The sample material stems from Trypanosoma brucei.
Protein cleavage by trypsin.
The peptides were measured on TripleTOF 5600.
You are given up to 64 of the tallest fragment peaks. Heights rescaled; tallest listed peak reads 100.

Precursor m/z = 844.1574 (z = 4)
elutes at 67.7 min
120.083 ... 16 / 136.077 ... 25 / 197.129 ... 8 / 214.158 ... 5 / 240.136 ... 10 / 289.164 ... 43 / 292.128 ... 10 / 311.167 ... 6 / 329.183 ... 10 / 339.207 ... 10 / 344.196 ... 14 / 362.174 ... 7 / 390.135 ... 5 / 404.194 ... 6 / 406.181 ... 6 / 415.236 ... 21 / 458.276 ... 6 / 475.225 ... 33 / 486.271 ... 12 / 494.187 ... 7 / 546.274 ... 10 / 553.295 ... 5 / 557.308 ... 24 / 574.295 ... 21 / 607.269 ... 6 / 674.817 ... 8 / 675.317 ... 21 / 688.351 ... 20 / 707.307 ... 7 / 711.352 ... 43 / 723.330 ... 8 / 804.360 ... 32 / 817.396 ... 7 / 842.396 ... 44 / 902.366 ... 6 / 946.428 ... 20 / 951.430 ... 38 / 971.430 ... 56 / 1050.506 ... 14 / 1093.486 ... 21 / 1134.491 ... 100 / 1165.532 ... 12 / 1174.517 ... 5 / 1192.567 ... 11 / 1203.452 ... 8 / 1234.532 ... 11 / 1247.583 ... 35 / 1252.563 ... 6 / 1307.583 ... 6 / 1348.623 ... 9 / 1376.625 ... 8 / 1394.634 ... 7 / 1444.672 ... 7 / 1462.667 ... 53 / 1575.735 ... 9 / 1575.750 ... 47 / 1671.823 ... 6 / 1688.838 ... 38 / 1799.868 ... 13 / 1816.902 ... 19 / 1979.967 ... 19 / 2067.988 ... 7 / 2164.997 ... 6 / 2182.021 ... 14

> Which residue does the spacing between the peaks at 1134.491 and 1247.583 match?
With a residue mass of 113.084, leucine or isoleucine (L/I) matches the gap of 113.092.

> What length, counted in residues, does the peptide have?
It has 30 residues.

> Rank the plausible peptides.
AAPVFAMEEFVDSYQLLNTLYEMHVADGGR [99%]

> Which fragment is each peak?
120.083 is imm(F); 136.077 is imm(Y); 197.129 is int(PV); 240.136 is b3; 289.164 is y3; 292.128 is int(YQ); 311.167 is int(LNT-H2O); 329.183 is int(LNT); 339.207 is b4; 344.196 is int(PVF); 362.174 is int(FVD); 390.135 is int(MEE); 404.194 is y4; 415.236 is int(APVF); 458.276 is a5; 475.225 is y5; 486.271 is b5; 494.187 is int(DSYQ); 546.274 is int(PVFAM); 557.308 is b6; 574.295 is y6; 674.817 is y12^2+; 675.317 is int(PVFAME); 688.351 is b7; 711.352 is y7; 723.330 is y13-NH3^2+; 817.396 is b8; 842.396 is y8; 946.428 is b9; 971.430 is y9; 1093.486 is b10; 1134.491 is y10; 1192.567 is b11; 1247.583 is y11; 1307.583 is b12; 1348.623 is y12; 1376.625 is b13-H2O; 1394.634 is b13; 1444.672 is y25^2+; 1462.667 is y13; 1575.750 is y14; 1671.823 is y15-NH3; 1688.838 is y15; 1799.868 is y16-NH3; 1816.902 is y16; 1979.967 is y17; 2164.997 is y19-NH3; 2182.021 is y19

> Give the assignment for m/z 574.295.
m/z 574.295 is due to y6, that is, the last 6 residues (VADGGR), charge 1+.

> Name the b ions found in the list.
b3, b4, b5, b6, b7, b8, b9, b10, b11, b12 and b13.